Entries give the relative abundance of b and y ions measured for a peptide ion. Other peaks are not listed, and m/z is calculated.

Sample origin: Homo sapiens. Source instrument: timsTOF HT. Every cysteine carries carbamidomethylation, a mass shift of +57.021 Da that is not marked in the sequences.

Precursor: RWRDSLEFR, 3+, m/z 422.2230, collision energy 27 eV
1) 322.187 / 54 <y2>
2) 351.178 / 52 <b5++>
3) 451.230 / 25 <y3>
4) 472.241 / 100 <b7++>
5) 554.780 / 62 <y8++>
6) 564.314 / 18 <y4>
7) 651.346 / 53 <y5>
8) 766.373 / 41 <y6>

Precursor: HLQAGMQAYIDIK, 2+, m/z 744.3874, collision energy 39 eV
1) 251.150 / 50 <b2>
2) 260.197 / 100 <y2>
3) 375.224 / 83 <y3>
4) 450.246 / 22 <b4>
5) 507.267 / 39 <b5>
6) 722.408 / 41 <y6>
7) 766.366 / 29 <b7>
8) 837.404 / 24 <b8>
9) 850.467 / 44 <y7>
10) 1000.467 / 35 <b9>
11) 1109.566 / 37 <y10>
12) 1113.551 / 87 <b10>
13) 1228.578 / 46 <b11>
14) 1237.625 / 41 <y11>
15) 1341.662 / 32 <b12>
16) 1350.709 / 22 <y12>

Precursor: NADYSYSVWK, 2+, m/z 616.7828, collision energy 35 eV
1) 519.293 / 90 <y4>
2) 682.356 / 49 <y5>
3) 769.388 / 93 <y6>
4) 932.451 / 100 <y7>
5) 1047.478 / 55 <y8>

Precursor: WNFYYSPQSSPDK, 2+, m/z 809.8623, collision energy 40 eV
1) 301.130 / 79 <b2>
2) 359.193 / 16 <y3>
3) 446.225 / 49 <y4>
4) 448.198 / 100 <b3>
5) 533.257 / 44 <y5>
6) 611.261 / 21 <b4>
7) 661.315 / 31 <y6>
8) 758.368 / 72 <y7>
9) 774.325 / 16 <b5>
10) 845.400 / 56 <y8>
11) 861.357 / 19 <b6>
12) 1008.463 / 84 <y9>
13) 1086.468 / 12 <b8>
14) 1171.527 / 33 <y10>
15) 1318.595 / 49 <y11>

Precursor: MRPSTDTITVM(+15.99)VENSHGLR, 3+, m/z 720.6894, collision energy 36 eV
1) 285.161 / 66 <y5++>
2) 345.224 / 74 <y3>
3) 395.182 / 67 <b7++>
4) 451.724 / 53 <b8++>
5) 472.234 / 90 <b4>
6) 482.283 / 100 <y4>
7) 502.247 / 89 <b9++>
8) 529.756 / 73 <y9++>
9) 551.782 / 51 <b10++>
10) 569.315 / 30 <y5>
11) 625.299 / 56 <b11++>
12) 629.814 / 44 <y11++>
13) 683.358 / 30 <y6>
14) 688.308 / 53 <b6>
15) 736.880 / 87 <y13++>
16) 789.356 / 74 <b7>
17) 794.393 / 53 <y14++>
18) 812.401 / 66 <y7>
19) 902.440 / 31 <b8>
20) 911.469 / 45 <y8>
21) 936.933 / 58 <b17++>
22) 936.960 / 45 <y17++>
23) 1003.488 / 59 <b9>
24) 1058.505 / 27 <y9>
25) 1102.556 / 30 <b10>
26) 1157.573 / 35 <y10>
27) 1587.780 / 28 <y14>

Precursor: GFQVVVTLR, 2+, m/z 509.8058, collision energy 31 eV
1) 205.097 / 9 <b2>
2) 288.203 / 7 <y2>
3) 333.156 / 12 <b3>
4) 389.251 / 39 <y3>
5) 432.224 / 11 <b4>
6) 488.319 / 35 <y4>
7) 531.293 / 15 <b5>
8) 587.388 / 80 <y5>
9) 686.456 / 100 <y6>
10) 814.515 / 35 <y7>

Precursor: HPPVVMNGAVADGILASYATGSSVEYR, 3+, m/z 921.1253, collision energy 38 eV
1) 235.119 / 30 <b2>
2) 338.182 / 43 <y2>
3) 416.710 / 32 <b8++>
4) 452.229 / 53 <b9++>
5) 467.225 / 11 <y3>
6) 485.235 / 44 <y9++>
7) 530.309 / 22 <b5>
8) 537.282 / 33 <b11++>
9) 566.293 / 23 <y4>
10) 623.306 / 100 <b13++>
11) 645.802 / 46 <y12++>
12) 653.325 / 39 <y5>
13) 679.848 / 32 <b14++>
14) 736.390 / 74 <b15++>
15) 740.357 / 97 <y6>
16) 771.909 / 65 <b16++>
17) 797.379 / 57 <y7>
18) 815.424 / 72 <b17++>
19) 832.413 / 22 <b8>
20) 844.910 / 18 <y16++>
21) 880.429 / 25 <y17++>
22) 898.427 / 44 <y8>
23) 903.451 / 17 <b9>
24) 932.475 / 32 <b19++>
25) 969.464 / 51 <y9>
26) 982.999 / 43 <b20++>
27) 993.992 / 28 <y20++>
28) 1002.519 / 28 <b10>
29) 1055.025 / 33 <b22++>
30) 1073.556 / 12 <b11>
31) 1132.527 / 23 <y10>
32) 1166.068 / 22 <y23++>
33) 1212.597 / 22 <b25++>
34) 1219.559 / 29 <y11>
35) 1245.604 / 25 <b13>
36) 1290.596 / 19 <y12>
37) 1403.680 / 15 <y13>